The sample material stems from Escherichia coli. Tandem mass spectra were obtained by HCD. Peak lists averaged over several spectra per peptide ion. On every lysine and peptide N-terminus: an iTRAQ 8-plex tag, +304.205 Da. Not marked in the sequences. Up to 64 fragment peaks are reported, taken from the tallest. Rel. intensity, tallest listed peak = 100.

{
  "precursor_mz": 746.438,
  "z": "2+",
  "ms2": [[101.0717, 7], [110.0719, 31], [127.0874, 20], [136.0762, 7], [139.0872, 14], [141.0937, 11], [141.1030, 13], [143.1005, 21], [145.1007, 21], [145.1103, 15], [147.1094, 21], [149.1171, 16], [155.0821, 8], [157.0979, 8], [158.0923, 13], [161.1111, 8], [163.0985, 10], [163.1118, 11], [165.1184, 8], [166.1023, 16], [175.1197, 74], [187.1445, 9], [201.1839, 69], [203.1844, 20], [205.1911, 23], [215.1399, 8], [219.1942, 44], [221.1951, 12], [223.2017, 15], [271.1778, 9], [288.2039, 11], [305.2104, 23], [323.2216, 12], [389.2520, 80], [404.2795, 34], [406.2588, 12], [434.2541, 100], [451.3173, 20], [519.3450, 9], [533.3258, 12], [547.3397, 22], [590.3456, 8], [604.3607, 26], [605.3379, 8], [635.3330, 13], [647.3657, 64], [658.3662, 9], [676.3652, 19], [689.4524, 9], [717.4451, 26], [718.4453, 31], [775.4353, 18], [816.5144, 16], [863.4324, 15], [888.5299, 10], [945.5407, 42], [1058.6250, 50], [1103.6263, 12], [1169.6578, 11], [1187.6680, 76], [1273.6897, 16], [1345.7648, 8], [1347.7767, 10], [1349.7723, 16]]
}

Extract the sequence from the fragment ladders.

Given a precursor m/z of 746.438 and a charge of 2+, the neutral mass equals 1490.861 Da.

Here is the y series, read from the C-terminus and starting from water plus a proton (19.018):
y1 175.1197: +156.1019 = R
y2 288.2039: +113.0842 = L/I
y3 389.2520: +101.0481 = T
y? 676.3652: +287.1132 = a gap, perhaps T + W
y? 775.4353: +99.0701 = V
y? 888.5299: +113.0946 = L/I
y? 945.5407: +57.0108 = G
y? 1058.6250: +113.0843 = L/I
Gap from the last y ion to MH+: 433.24 = E with the terminal +304.21

Here is the b series, read from the N-terminus and starting from a proton (1.007):
b1 434.2541: +433.2468 = E with the terminal +304.21
b2 547.3397: +113.0856 = L/I
b3 604.3607: +57.0210 = G
b4 717.4451: +113.0844 = L/I
b5 816.5144: +99.0693 = V
b? 1103.6263: +287.1119 = a gap, perhaps T + W
Difference between MH+ less water and the last b ion: 370.23 = an open gap

These steps get as far as ELGLV[gap 287.1119]TLR, leaving the gaps open. L is written for L/I.

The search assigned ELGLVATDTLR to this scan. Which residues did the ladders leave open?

- ATD: calculated 287.112, observed 287.1119
Peptide mass: 1490.861 Da (calculated).

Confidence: firm, 99%
Matched peaks: 158.0923 y1-NH3 | 175.1197 y1 | 187.1445 internal-TL-CO | 215.1399 internal-TL | 271.1778 y2-NH3 | 288.2039 y2 | 305.2104 cleaved tag | 389.2520 y3 | 406.2588 a1 | 434.2541 b1 | 519.3450 a2 | 547.3397 b2 | 604.3607 b3 | 676.3652 y6 | 689.4524 a4 | 717.4451 b4 | 775.4353 y7 | 816.5144 b5 | 888.5299 y8 | 945.5407 y9 | 1058.6250 y10 | 1103.6263 b8